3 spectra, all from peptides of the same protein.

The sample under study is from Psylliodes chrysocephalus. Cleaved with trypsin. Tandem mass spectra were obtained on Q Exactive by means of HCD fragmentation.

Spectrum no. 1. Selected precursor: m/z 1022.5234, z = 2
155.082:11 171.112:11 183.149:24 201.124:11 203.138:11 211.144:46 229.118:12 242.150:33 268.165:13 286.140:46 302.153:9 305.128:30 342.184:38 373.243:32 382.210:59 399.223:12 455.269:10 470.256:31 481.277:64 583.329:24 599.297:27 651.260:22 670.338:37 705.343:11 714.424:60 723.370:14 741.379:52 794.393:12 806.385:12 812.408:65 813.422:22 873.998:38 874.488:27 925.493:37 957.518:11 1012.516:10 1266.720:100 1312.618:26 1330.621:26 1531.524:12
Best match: DLGLAEAAALSC[Carbamidomethyl]GTPLMLGAL (99%)
Annotated peaks:
155.082 11 unknown
171.112 11 internal LG
183.149 24 internal PL-CO
201.124 11 a2
203.138 11 y2
211.144 46 internal PL
229.118 12 b2
242.150 33 y3-H2O
268.165 13 unknown
286.140 46 b3
302.153 9 internal MLG
305.128 30 unknown
342.184 38 internal PLM
373.243 32 y4
382.210 59 unknown
399.223 12 b4
455.269 10 internal PLML
470.256 31 b5
481.277 64 unknown
583.329 24 internal PLMLGA
599.297 27 b6
651.260 22 unknown
670.338 37 b7
705.343 11 unknown
714.424 60 y7
723.370 14 b8-H2O
741.379 52 b8
794.393 12 b9-H2O
806.385 12 unknown
812.408 65 b9
813.422 22 unknown
873.998 38 unknown
874.488 27 unknown
925.493 37 b10
957.518 11 unknown
1012.516 10 b11
1266.720 100 unknown
1312.618 26 b14-H2O
1330.621 26 b14
1531.524 12 unknown

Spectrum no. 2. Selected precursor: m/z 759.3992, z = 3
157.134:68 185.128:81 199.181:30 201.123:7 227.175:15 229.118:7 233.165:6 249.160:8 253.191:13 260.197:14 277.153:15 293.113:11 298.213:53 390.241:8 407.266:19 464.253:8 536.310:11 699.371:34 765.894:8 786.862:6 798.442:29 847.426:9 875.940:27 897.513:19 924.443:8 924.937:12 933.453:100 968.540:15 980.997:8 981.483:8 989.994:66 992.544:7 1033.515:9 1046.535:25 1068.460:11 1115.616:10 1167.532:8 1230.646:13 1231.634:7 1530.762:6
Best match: ALILN[Deamidated]GYGDKDFAVVYEFLK (99%)
Annotated peaks:
157.134 68 a2
185.128 81 b2
199.181 30 internal LI-CO
201.123 7 internal LN[Deamidated]-CO
227.175 15 internal LI
229.118 7 internal LN[Deamidated]
233.165 6 unknown
249.160 8 unknown
253.191 13 unknown
260.197 14 y2
277.153 15 unknown
293.113 11 internal YE
298.213 53 b3
390.241 8 y3-NH3
407.266 19 y3
464.253 8 unknown
536.310 11 y4
699.371 34 y5
765.894 8 y13^2+
786.862 6 unknown
798.442 29 y6
847.426 9 y14^2+
875.940 27 y15^2+
897.513 19 y7
924.443 8 y16-H2O^2+
924.937 12 y16-NH3^2+
933.453 100 y16^2+
968.540 15 y8
980.997 8 y17-H2O^2+
981.483 8 y17-NH3^2+
989.994 66 y17^2+
992.544 7 unknown
1033.515 9 unknown
1046.535 25 unknown
1068.460 11 unknown
1115.616 10 y9
1167.532 8 unknown
1230.646 13 y10
1231.634 7 unknown
1530.762 6 y13

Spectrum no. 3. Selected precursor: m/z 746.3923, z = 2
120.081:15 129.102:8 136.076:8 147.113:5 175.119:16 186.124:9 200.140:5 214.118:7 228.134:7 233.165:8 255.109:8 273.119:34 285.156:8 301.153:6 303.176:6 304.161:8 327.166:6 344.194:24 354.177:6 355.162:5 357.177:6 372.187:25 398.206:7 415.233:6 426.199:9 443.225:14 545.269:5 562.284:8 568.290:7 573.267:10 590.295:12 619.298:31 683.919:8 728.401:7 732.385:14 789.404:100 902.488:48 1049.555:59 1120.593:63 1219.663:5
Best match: ASNVAFIGIGQMGAR (99%)
Annotated peaks:
120.081 15 imm F
129.102 8 unknown
136.076 8 unknown
147.113 5 unknown
175.119 16 y1
186.124 9 internal NV-CO
200.140 5 unknown
214.118 7 internal NV
228.134 7 internal GIG
233.165 8 unknown
255.109 8 b3-H2O
273.119 34 b3
285.156 8 internal NVA
301.153 6 internal SNV
303.176 6 y3
304.161 8 unknown
327.166 6 unknown
344.194 24 a4
354.177 6 b4-H2O
355.162 5 b4-NH3
357.177 6 unknown
372.187 25 b4
398.206 7 unknown
415.233 6 a5
426.199 9 b5-NH3
443.225 14 b5
545.269 5 unknown
562.284 8 unknown
568.290 7 unknown
573.267 10 b6-NH3
590.295 12 b6
619.298 31 y6
683.919 8 unknown
728.401 7 unknown
732.385 14 y7
789.404 100 y8
902.488 48 y9
1049.555 59 y10
1120.593 63 y11
1219.663 5 y12

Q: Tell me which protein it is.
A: 3-hydroxyisobutyrate dehydrogenase (PSYICH_LOCUS6988, A0A9P0GDR8).

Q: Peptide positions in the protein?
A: ASNVAFIGIGQMGAR (18-32), DLGLAEAAALSCGTPLMLGAL (262-282), ALILNGYGDKDFAVVYEFLK (289-308).

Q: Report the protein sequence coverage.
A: 56 of 312 residues (18%).